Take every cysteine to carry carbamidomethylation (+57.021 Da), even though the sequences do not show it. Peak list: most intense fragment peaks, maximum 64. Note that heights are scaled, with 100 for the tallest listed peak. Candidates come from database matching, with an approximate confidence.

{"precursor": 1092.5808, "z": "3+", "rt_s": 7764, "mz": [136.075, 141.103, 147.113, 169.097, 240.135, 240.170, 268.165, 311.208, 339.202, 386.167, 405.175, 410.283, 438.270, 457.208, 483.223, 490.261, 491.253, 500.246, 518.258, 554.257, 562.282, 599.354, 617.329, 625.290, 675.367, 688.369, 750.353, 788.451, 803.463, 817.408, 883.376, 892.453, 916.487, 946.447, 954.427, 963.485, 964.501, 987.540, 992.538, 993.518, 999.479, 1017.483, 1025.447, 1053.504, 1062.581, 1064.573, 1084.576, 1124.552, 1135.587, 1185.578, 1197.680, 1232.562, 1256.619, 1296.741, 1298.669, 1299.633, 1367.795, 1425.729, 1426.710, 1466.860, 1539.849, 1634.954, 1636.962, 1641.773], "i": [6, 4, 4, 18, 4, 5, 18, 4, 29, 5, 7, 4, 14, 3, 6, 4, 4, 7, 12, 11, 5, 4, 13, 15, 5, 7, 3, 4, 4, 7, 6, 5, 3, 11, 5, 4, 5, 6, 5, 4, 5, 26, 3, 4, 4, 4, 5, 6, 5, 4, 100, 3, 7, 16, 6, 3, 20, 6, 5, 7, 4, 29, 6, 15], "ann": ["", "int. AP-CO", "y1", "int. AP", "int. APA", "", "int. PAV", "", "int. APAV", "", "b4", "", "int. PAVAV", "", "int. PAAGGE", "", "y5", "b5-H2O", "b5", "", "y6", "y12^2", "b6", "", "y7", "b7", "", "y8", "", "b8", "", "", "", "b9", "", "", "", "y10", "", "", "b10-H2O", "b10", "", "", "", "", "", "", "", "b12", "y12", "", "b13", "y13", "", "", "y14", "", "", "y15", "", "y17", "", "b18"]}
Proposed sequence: EGFAIVAEEAPAAGGEAAPAVAVPIAQLLASADAK 0.98
Mods: none; Elemental formula: C146H235N37O48; Error: +3.7 ppm; Cleavages seen: 20 of 34; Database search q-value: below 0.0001; Observed mass: 3274.721 Da

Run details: The digestion used trypsin. How were the spectra acquired? On Orbitrap Exploris 480, using HCD.